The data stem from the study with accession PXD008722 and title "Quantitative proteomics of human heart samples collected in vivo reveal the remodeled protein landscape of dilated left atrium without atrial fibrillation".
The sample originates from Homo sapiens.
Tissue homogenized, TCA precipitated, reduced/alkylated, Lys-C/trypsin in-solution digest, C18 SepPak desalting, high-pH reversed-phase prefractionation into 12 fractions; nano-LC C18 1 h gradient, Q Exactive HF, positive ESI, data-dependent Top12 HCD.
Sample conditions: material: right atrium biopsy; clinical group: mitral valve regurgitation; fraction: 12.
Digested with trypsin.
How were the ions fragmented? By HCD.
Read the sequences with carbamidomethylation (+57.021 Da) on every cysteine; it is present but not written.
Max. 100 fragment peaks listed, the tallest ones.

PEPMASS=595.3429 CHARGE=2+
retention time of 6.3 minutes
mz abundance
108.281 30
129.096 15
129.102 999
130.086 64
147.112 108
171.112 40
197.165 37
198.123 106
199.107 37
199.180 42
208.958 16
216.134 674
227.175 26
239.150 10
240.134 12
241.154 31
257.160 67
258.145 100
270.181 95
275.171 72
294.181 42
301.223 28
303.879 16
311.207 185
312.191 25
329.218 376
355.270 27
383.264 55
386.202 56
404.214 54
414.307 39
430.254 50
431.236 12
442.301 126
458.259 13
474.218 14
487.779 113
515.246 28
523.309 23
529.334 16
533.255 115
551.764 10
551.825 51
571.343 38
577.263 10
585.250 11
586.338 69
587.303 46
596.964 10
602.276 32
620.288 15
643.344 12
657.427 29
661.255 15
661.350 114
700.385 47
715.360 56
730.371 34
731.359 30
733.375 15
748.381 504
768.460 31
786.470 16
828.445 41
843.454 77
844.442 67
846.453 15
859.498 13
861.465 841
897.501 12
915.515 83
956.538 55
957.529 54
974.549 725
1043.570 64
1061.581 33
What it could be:
#1 SKILSKEEQK: 0.99
Theoretical neutral mass: 1188.6714 Da | Matched intensity: 88% | Cleavages seen: 9 of 9 | Protein match: Mitochondrial inner membrane m-AAA protease component paraplegin (SPG7, Q9UQ90) | Stretches of unproven order: none
Identified fragments:
ion	m/z
y1-18	129.102
y1-17	130.086
y1	147.112
b2-18	198.123
b2-17	199.107
int(IL-28)	199.180
b2	216.134
int(IL)	227.175
y2-18	257.160
y2-17	258.145
y2	275.171
a3	301.223
b3-18	311.207
b3-17	312.191
b3	329.218
int(KIL)	355.270
y3-18	386.202
y3	404.214
a4	414.307
y7^2	431.236
b4	442.301
b8^2	458.259
int(SKEE)	474.218
y8^2	487.779
y4-18	515.246
b5	529.334
y4	533.255
y9^2	551.825
precursor-18^2	586.338
y5-18	643.344
b6	657.427
y5	661.350
y6-18	730.371
y6-17	731.359
y6	748.381
b7-18	768.460
b7	786.470
y7-18	843.454
y7-17	844.442
y7	861.465
b8-18	897.501
b8	915.515
y8-18	956.538
y8-17	957.529
y8	974.549
b9	1043.570